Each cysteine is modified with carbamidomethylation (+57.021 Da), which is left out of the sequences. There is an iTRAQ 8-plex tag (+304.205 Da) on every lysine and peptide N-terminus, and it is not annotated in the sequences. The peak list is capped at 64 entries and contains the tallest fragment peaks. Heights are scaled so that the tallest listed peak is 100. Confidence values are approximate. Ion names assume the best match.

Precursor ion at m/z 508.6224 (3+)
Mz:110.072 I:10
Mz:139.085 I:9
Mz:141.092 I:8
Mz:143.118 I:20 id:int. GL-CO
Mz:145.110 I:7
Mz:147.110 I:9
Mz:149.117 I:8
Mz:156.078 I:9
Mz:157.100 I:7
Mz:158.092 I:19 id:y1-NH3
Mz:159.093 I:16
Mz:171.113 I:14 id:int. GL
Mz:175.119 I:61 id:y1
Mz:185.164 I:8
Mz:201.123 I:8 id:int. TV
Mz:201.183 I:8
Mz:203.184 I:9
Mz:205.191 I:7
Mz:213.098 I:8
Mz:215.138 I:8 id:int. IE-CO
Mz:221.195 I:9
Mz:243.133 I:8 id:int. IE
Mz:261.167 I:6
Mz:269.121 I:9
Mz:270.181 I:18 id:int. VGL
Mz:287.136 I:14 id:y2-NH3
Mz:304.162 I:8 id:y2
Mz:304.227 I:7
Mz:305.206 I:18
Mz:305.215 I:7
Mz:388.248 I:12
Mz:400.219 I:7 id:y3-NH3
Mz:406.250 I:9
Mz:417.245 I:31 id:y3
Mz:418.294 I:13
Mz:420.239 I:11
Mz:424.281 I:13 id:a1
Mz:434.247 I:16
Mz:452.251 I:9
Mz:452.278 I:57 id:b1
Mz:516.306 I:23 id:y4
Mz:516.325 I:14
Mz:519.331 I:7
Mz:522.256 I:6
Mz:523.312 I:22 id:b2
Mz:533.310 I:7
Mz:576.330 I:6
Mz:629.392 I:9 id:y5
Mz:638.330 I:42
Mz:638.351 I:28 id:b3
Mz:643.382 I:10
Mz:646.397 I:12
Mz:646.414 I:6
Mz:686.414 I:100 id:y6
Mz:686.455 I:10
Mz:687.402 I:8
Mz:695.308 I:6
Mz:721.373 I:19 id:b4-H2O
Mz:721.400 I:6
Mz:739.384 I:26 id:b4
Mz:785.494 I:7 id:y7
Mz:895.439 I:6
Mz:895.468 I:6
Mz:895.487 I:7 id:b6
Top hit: FADTVGLVIER
How sure: probable, 90%
Molecular formula: C62[13C]7H114N17[15N]O20
Monoisotopic mass: 1522.8662 Da
Source protein: 3-hydroxyanthranilate 3,4-dioxygenase (HAAO, A0ABI7XLV2)
Protein positions: 96-106
Protein's organism: Felis catus
Order not fixed by the main ion series: none

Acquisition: Organism of origin: Felis catus. Peptides were generated by digestion with trypsin. MS/MS acquired on TripleTOF 5600.